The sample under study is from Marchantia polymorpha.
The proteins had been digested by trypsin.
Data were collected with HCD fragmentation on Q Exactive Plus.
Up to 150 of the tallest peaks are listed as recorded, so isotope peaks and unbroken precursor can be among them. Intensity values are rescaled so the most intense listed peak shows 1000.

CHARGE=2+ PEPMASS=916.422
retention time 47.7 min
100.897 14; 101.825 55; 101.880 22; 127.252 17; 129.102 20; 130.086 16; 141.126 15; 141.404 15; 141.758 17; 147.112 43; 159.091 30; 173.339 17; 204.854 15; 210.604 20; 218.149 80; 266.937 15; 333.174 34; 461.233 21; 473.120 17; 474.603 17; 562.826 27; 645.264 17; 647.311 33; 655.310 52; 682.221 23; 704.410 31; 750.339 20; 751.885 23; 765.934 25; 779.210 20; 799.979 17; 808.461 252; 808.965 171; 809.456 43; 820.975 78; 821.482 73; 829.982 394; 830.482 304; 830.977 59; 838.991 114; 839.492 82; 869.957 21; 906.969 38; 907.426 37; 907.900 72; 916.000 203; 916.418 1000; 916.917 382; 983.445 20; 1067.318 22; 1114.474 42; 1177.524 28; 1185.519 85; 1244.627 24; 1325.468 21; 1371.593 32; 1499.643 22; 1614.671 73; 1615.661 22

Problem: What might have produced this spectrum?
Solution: RSPQADQEAMAWQDAK (prob. 99%)

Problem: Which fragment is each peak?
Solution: y(1)-H2O+ (129.102), y(1)-NH3+ (130.086), y(1)+ (147.112), immonium W (159.091), y(2)+ (218.149), y(3)+ (333.174), y(4)+ (461.233), y(5)+ (647.311), b(6)+ (655.310), b(13)++ (750.339), precursor-H2O++ (907.426), precursor-NH3++ (907.900), precursor++ (916.418), precursor++ isotope (916.917), b(9)+ (983.445), b(10)+ (1114.474), y(10)+ (1177.524), b(11)+ (1185.519), b(12)+ (1371.593), b(13)+ (1499.643), b(14)+ (1614.671), b(14)+ isotope (1615.661)

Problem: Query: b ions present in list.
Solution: b6, b9, b10, b11, b12, b13 and b14.

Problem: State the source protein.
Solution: PI-PLC Y-box domain-containing protein (AXG93_2423s1040, A0A176VNN2), residues 364 to 379.

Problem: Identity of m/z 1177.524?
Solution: m/z 1177.524: y(10)+, the last 10 residues (QEAMAWQDAK), charge 1+.

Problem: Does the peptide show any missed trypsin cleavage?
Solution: 1; cleavage was missed after R1.